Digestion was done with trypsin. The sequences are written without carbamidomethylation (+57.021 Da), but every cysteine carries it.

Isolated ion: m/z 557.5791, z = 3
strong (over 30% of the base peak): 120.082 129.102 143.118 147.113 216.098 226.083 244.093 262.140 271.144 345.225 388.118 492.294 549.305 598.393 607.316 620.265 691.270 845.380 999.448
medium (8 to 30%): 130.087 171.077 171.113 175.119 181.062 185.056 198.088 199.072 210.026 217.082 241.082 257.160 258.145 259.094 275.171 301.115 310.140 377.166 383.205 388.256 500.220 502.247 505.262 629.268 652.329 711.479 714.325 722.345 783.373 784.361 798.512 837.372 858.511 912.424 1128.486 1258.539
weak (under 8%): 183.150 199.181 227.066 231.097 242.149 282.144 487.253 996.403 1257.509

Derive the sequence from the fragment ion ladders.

Precursor record: m/z 557.5791 | charge 3+ | neutral mass 1669.715 Da.

Stepping through the y ions from the C-terminus, beginning from water plus a proton (19.018):
y1 147.113: +128.095 = K
y2 262.140: +115.027 = D
y3 377.166: +115.026 = D
y4 505.262: +128.096 = K
y5 652.329: +147.067 = F
y6 783.373: +131.044 = M
y7 912.424: +129.051 = E
y8 999.448: +87.024 = S
y9 1128.486: +129.038 = E
Step from the final y ion to the whole peptide (MH+): 542.24 = residues not identified by this step

From a start of one proton (1.007), the b ions read from the N-terminal end:
b2 244.093: +243.086 = a mass that would fit D + Q, or E + N, or G + W
b3 301.115: +57.022 = G

Between the cleavages of b 301.115 and y 1128.486, by the precursor mass: 242.13 = a mass that would fit E + L/I, or K + N

Sequence with mass gaps: [243.086]G[242.13]ESEMFKDDK.

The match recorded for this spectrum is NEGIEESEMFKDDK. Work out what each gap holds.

243.086 = NE (calculated 243.086)
242.13 = IE (calculated 242.127)
Whole peptide: calculated 1669.714 Da, measured 1669.715.

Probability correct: 99%
Marked peaks: y1 = 147.113 | y2 = 262.140 | y3 = 377.166 | y4 = 505.262 | y5 = 652.329 | y6 = 783.373 | y7 = 912.424 | y8 = 999.448 | y8++ = 500.220 | y9 = 1128.486 | y10++ = 629.268 | y12++ = 714.325 | b2 = 244.093 | b3 = 301.115 | y1-H2O = 129.102 | y1-NH3 = 130.087 | y4-H2O = 487.253 | y10-H2O++ = 620.265 | b2-H2O = 226.083 | b2-NH3 = 227.066 | a2 = 216.098 | immonium F = 120.082
Likely also present: QEM[+15.9949]LPIIQK [z=2] - y2 = 275.171 | y3 = 388.256 | y5 = 598.393 | y6 = 711.479 | y7 = 858.511